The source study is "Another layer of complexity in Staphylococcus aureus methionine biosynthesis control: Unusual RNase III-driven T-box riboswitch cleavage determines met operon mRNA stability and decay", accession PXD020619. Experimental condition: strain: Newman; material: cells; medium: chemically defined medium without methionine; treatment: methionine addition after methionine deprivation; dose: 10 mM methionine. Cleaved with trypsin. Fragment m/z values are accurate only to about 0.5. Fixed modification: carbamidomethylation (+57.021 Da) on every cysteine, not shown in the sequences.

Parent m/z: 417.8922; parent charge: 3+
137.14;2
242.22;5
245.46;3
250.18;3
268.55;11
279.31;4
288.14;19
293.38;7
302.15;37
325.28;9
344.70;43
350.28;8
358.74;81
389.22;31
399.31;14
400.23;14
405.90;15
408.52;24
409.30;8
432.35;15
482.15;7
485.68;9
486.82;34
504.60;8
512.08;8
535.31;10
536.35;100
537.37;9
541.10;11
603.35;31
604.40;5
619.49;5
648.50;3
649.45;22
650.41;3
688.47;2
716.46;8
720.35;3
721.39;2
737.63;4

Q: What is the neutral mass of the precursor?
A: Using (m/z − 1.00728) × 3, the mass is 1250.655 Da.

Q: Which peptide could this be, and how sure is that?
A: SHHQLIFFGR[+10.0083] (confident, 99%)

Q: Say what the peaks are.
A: 242.22 -> y2 | 293.38 -> b5-H2O++ | 302.15 -> b5++ | 325.28 -> y5++ | 358.74 -> b6++ | 389.22 -> y3 | 432.35 -> b7++ | 536.35 -> y4 | 537.37 -> y4 isotope | 603.35 -> b5 | 604.40 -> b5 isotope | 649.45 -> y5 | 650.41 -> y5 isotope | 716.46 -> b6

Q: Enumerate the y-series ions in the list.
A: y2, y3, y4 and y5.

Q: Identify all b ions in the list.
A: b5, b6 and b7.

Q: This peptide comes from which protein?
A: Endonuclease III (nth, A0A0H3KGH8), residues 177 to 186.

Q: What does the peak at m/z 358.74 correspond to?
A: m/z 358.74 represents b6++, namely the first 6 residues (SHHQLI), charge 2+.